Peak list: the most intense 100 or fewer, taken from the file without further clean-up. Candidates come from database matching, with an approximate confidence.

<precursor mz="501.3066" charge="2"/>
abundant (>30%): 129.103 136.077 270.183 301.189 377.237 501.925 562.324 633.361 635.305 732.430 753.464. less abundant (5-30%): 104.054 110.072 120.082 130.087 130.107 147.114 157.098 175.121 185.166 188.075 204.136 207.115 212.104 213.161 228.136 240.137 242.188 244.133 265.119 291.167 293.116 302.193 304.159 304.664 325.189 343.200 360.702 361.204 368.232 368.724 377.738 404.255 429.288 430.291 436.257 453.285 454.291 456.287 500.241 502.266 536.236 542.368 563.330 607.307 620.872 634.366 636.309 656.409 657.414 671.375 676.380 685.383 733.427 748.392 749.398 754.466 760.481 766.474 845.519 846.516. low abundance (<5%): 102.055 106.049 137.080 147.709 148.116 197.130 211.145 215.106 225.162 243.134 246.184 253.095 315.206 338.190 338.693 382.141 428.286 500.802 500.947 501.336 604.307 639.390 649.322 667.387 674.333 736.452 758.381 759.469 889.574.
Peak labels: 129.103 a2, 130.087 y1-NH3, 130.107 a2 isotope, 147.114 y1, 148.116 y1 isotope, 157.098 b2, 204.136 y2, 228.136 int VAG, 242.188 a3, 270.183 b3, 291.167 y3, 343.200 int AGTL, 404.255 y4, 562.324 y6, 563.330 y6 isotope, 633.361 y7, 634.366 y7 isotope, 732.430 y8, 845.519 y9, 846.516 y9 isotope
Proposed peptide: GVLVAGTLSGK
ID confidence: 99%
Modified residues: none
Chemical formula: C44H80N12O14
Monoisotopic mass: 1000.5917 Da
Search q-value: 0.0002
Source protein: Metal-binding protein (C3Y92_02725, A0A4P6HGF0)
Residues: 58-68
Order not shown by the fragments: G1-V2, G6-T7

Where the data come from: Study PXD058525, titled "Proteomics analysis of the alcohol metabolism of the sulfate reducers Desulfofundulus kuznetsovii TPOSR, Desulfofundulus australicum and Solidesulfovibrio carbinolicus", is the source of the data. Mid-exponential cells pelleted, sonicated, reduced (DTT), urea-denatured, acrylamide-alkylated, protein aggregation capture on magnetic beads, on-bead trypsin digestion, C8 cleanup; label-free nLC-MS/MS on Orbitrap Exploris 480. The digesting enzyme was trypsin. The mass spectrometer used was Orbitrap Exploris 480, with HCD as the fragmentation method.